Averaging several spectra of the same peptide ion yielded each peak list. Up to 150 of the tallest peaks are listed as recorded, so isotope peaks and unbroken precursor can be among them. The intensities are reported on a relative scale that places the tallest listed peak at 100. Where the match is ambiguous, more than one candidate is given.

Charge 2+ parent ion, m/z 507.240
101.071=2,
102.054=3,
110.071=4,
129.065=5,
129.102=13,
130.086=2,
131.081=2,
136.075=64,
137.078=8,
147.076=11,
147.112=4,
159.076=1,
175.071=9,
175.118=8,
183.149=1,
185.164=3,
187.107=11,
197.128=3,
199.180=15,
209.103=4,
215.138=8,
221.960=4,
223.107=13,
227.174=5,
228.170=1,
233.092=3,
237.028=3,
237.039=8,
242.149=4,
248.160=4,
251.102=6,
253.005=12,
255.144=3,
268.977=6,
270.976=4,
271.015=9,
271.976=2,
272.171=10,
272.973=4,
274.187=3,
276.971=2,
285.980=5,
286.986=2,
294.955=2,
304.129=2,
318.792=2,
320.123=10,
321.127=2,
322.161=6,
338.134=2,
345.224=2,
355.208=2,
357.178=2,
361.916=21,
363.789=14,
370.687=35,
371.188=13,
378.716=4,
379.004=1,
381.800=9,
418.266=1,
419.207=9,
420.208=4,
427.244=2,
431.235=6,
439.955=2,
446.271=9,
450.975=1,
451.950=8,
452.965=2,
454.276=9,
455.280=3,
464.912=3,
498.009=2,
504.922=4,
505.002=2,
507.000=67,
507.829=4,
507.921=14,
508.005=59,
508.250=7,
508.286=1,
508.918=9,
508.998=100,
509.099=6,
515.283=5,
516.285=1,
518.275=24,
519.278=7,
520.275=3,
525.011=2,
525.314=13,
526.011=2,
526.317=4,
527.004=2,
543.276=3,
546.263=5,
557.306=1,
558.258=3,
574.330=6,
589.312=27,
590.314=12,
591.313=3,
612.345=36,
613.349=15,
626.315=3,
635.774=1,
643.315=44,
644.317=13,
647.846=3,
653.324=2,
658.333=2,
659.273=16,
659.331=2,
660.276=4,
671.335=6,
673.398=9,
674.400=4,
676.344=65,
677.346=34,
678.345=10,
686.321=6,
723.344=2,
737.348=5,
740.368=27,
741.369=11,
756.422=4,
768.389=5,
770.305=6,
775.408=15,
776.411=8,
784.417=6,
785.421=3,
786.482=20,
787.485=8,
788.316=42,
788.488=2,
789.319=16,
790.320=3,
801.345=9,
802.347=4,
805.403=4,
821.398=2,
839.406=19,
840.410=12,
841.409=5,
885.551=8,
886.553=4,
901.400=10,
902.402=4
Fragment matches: 676.344 [y6]; 136.075 [immonium Y]; 612.345 [y6-CH4SO]; 677.346 [y6 isotope]; 589.312 [y5]; 518.275 [y4]; 839.406 [y7]; 775.408 [y7-CH4SO]; 613.349 [y6-CH4SO isotope]; 525.314 [y5-CH4SO]; 590.314 [y5 isotope]; 840.410 [y7 isotope]; 147.076 [a2]; 678.345 [y6 2nd isotope]; 320.123 [b3-H2O]; 272.171 [y2]; 175.071 [b2]; 454.276 [y4-CH4SO]; 419.207 [y3]; 175.118 [y1]; 776.411 [y7-CH4SO isotope]; 137.078 [immonium Y isotope]; 519.278 [y4 isotope]; 841.409 [y7 2nd isotope]; 526.317 [y5-CH4SO isotope]; 420.208 [y3 isotope]; 591.313 [y5 2nd isotope]; 255.144 [y2-NH3]; 455.280 [y4-CH4SO isotope]; 520.275 [y4 2nd isotope]; 338.134 [b3]; 658.333 [y6-H2O]; 321.127 [b3-H2O isotope]; 355.208 [y3-CH4SO]; 821.398 [y7-H2O]
Assignment: SSYSAVM(ox)PR
Assignment confidence: very high, 99%
Lower-ranked matches: none close
Modifications: oxidation on M7; Monoisotopic mass: 1012.4648 Da; Share of listed intensity explained: 33%; Bond coverage: 7 of 8; From protein: Keratin, type II cuticular Hb2 (KRT82, Q9NSB4); Position in protein: 18-26; Order taken from the database: none

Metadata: Origin (species): Homo sapiens. Ions fragmented via HCD.